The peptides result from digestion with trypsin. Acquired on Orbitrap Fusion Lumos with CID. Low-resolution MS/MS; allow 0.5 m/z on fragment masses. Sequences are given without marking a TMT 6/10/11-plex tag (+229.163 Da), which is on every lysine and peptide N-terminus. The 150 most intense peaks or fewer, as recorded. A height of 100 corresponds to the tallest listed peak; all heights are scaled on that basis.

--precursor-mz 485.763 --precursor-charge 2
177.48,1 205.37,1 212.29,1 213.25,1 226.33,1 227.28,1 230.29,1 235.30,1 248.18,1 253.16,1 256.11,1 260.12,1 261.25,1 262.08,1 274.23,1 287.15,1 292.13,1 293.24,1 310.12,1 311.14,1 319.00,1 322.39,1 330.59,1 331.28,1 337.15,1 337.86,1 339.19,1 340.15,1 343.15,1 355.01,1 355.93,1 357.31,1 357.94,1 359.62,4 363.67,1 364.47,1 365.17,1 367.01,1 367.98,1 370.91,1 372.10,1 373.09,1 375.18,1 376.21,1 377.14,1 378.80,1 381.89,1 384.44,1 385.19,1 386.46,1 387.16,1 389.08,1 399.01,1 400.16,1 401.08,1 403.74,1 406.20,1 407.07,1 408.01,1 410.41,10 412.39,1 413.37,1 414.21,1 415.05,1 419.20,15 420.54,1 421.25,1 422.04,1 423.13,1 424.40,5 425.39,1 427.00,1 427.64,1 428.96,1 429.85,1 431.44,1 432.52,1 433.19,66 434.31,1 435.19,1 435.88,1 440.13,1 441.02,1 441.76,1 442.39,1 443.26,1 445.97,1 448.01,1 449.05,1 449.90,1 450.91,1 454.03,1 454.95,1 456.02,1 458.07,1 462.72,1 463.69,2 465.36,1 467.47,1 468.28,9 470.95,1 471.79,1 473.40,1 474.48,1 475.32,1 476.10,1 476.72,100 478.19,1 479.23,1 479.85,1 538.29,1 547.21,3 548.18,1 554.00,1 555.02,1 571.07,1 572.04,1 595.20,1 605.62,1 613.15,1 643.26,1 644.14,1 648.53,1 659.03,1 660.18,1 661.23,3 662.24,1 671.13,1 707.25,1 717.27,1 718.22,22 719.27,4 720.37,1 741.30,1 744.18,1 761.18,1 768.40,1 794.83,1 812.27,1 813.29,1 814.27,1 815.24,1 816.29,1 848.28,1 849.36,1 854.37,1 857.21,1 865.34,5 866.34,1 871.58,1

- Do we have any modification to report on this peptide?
  No, there is none to report.

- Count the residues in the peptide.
  Peptide length = 7 residues.

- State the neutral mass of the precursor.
  969.511 Da, the result of (m/z minus 1.00728) times 2.

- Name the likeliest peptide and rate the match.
  GIFNGFS
Probability: 0.99

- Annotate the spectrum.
  476.72: precursor-18^2
547.21: b3
548.18: b3 M+1
661.23: b4
662.24: b4 M+1
718.22: b5
719.27: b5 M+1
865.34: b6
866.34: b6 M+1

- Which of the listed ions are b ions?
  b3, b4, b5 and b6.

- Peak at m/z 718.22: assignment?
  Ion: b5. m/z: 718.22. Corresponds to the first 5 residues (GIFNG), charge 1+.

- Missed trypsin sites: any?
  Count: 0.